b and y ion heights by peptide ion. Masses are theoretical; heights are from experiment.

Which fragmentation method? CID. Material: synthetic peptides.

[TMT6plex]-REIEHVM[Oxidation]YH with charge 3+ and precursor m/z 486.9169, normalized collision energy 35
156.077,0.05 "y1"
319.140,0.02 "y2"
379.224,0.04 "b4²⁺"
447.753,0.04 "b5²⁺"
466.175,1.00 "y3"
472.718,0.08 "y7²⁺"
497.288,0.04 "b6²⁺"
570.805,0.15 "b7²⁺"
652.337,0.19 "b8²⁺"

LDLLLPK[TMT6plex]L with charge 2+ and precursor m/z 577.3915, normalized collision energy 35
229.118,0.01 "b2"
342.202,0.09 "b3"
350.252,0.02 "y4²⁺"
406.794,0.06 "y5²⁺"
455.286,0.26 "b4"
463.336,0.04 "y6²⁺"
489.360,0.17 "y2"
511.844,0.42 "b7²⁺"
520.849,0.07 "y7²⁺"
568.370,0.86 "b5"
586.413,1.00 "y3"
665.423,0.09 "b6"
699.497,0.16 "y4"
812.581,0.07 "y5"
925.665,0.01 "y6"

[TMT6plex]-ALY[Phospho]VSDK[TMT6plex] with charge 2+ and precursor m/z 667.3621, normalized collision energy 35
301.207,0.21 "b1"
376.276,0.97 "y1"
414.291,0.13 "b2"
491.303,0.08 "y2"
517.262,0.04 "y6²⁺"
578.335,0.16 "y3"
657.321,0.15 "b3"
677.403,0.12 "y4"
756.389,0.14 "b4"
843.422,0.03 "b5"
920.433,0.13 "y5"
958.448,1.00 "b6"
1033.517,0.30 "y6"